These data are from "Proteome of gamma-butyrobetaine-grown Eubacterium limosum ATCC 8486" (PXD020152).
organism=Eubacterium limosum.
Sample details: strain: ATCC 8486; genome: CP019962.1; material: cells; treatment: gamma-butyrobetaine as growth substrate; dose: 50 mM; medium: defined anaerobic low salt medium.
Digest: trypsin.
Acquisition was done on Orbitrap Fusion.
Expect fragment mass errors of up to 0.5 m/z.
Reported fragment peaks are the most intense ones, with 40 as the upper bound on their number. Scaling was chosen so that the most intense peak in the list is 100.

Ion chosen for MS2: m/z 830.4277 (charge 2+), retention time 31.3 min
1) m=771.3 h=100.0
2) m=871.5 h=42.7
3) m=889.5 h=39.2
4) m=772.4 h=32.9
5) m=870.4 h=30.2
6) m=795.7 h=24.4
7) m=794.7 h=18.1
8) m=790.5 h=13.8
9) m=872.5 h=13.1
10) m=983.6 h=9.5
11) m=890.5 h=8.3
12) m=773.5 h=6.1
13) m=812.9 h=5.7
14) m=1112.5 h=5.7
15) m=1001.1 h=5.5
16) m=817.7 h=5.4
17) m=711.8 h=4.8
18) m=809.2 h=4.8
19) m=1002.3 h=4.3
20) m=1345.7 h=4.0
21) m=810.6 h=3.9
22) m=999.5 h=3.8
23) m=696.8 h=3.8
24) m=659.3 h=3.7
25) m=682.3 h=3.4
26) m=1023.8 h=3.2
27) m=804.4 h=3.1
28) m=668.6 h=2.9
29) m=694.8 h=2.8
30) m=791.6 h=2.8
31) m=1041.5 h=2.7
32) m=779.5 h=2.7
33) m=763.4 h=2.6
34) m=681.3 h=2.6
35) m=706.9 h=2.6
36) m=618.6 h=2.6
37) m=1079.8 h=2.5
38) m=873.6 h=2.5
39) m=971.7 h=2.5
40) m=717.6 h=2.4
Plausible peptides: {"ATVYLELVPDDEPAK": "very high, 99%"}
Modifications: none
Cleavages seen: 6 of 14
Taxon: Eubacterium limosum
Precursor neutral mass: 1658.841 Da
Order not shown by the fragments: T2-L5, P9-E12, P13-K15
Peak assignments: 659.3 [b6-18], 771.3 [y7], 772.4 [y7 isotope], 790.5 [b7], 791.6 [b7 isotope], 794.7 [y14(2+)], 870.4 [y8], 871.5 [b8-18], 872.5 [b8-18 isotope], 889.5 [b8], 890.5 [b8 isotope], 983.6 [y9], 1112.5 [y10], 1345.7 [b12]